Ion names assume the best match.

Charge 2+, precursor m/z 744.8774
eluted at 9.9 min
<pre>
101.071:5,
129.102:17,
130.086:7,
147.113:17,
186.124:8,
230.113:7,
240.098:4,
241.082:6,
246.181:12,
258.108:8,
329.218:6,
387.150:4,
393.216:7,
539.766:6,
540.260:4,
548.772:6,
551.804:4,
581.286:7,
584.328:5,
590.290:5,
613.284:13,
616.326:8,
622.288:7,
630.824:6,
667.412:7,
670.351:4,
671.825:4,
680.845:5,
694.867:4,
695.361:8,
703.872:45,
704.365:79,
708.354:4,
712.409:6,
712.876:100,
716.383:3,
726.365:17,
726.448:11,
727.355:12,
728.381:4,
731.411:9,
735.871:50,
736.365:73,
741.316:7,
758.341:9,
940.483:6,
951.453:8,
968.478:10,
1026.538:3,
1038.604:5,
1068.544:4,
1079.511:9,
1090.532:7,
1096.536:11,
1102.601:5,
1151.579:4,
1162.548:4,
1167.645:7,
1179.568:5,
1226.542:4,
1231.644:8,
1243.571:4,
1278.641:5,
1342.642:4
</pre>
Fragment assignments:
m/z 147.113: y1
m/z 246.181: y2
m/z 393.216: y3
m/z 731.411: y6
m/z 1102.601: y9
m/z 551.804: y9^2
m/z 1231.644: y10
m/z 616.326: y10^2
m/z 680.845: y11^2
m/z 258.108: b2
m/z 387.150: b3
m/z 758.341: b6
m/z 968.478: b8
m/z 1096.536: b9
m/z 548.772: b9^2
m/z 1243.571: b10
m/z 622.288: b10^2
m/z 1342.642: b11
m/z 671.825: b11^2
m/z 129.102: y1-H2O
m/z 130.086: y1-NH3
m/z 329.218: y3-CH4SO
m/z 667.412: y6-CH4SO
m/z 1038.604: y9-CH4SO
m/z 1167.645: y10-CH4SO
m/z 584.328: y10-CH4SO^2
m/z 240.098: b2-H2O
m/z 241.082: b2-NH3
m/z 741.316: b6-NH3
m/z 951.453: b8-NH3
m/z 1079.511: b9-NH3
m/z 539.766: b9-H2O^2
m/z 540.260: b9-NH3^2
m/z 1179.568: b10-CH4SO
m/z 1226.542: b10-NH3
m/z 613.284: b10-H2O^2
m/z 1278.641: b11-CH4SO
m/z 101.071: a1
m/z 230.113: a2
m/z 940.483: a8
m/z 1068.544: a9
m/z 712.876: precursor-CH4SO^2
m/z 735.871: precursor-H2O^2
m/z 736.365: precursor-NH3^2
Sequence: QEESQRPIQM[Oxidation]VK
Certainty: high, 99%
Lower-ranked matches: none close
PTMs: oxidation on M10
Theoretical neutral mass: 1487.7402 Da
Matched intensity: 68%
Taxon: Homo sapiens
Neutral mass: 1487.740 Da

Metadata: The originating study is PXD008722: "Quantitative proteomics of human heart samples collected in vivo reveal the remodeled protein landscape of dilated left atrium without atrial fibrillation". Sample from Homo sapiens. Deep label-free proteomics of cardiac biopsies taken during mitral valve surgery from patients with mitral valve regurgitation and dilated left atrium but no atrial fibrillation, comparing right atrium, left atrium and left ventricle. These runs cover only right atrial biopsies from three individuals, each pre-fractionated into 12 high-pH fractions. Sample details: material: right atrium biopsy; clinical group: mitral valve regurgitation; fraction: 8. Enzyme used for proteolysis: trypsin. Acquisition: HCD on Q Exactive.